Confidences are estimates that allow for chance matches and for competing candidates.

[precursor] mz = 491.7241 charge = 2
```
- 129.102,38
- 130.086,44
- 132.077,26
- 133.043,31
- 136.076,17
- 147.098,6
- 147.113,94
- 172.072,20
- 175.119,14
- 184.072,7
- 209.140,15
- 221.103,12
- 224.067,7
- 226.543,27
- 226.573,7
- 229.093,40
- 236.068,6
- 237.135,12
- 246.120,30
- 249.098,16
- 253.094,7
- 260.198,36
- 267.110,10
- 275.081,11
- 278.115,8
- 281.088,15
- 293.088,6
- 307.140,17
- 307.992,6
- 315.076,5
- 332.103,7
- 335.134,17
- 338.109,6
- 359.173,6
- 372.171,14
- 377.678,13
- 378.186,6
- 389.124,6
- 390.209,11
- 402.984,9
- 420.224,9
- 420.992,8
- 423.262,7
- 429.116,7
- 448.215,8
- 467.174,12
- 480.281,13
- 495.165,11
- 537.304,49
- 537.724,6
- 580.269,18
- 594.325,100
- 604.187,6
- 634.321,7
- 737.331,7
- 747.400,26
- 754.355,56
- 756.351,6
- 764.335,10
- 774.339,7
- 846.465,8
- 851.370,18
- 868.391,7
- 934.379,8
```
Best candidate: GGNC(cam)GGGYIK
Assignment confidence: very high, 99%
Elemental formula: C40H63N13O14S | Theoretical neutral mass: 981.4338 Da | Error: -0.2 ppm | Explained intensity: 59% | Bonds covered: 8 of 9 | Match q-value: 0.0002 | Neutral mass: 981.434 Da
Ion assignments:
y6 594.325
y1 147.113
y7 754.355
y5 537.304
y1-NH3 130.086
b3 229.093
y1-H2O 129.102
y2 260.198
immonium C(cam) 133.043
internal-GN 172.072
y8-NH3 851.370
internal-GGGY 335.134
immonium Y 136.076
y4 480.281
y7^2 377.678
internal-NC(cam) 275.081
internal-GGY 278.115
y7-NH3 737.331
y8 868.391
y3 423.262
internal-GNC(cam) 332.103
b5-NH3 429.116
b4 389.124

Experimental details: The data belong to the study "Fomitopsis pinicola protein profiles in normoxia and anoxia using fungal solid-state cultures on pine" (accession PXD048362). The specimen is from Fomitopsis pinicola. Protein cleavage by trypsin. Analysis was carried out on Orbitrap Exploris 480.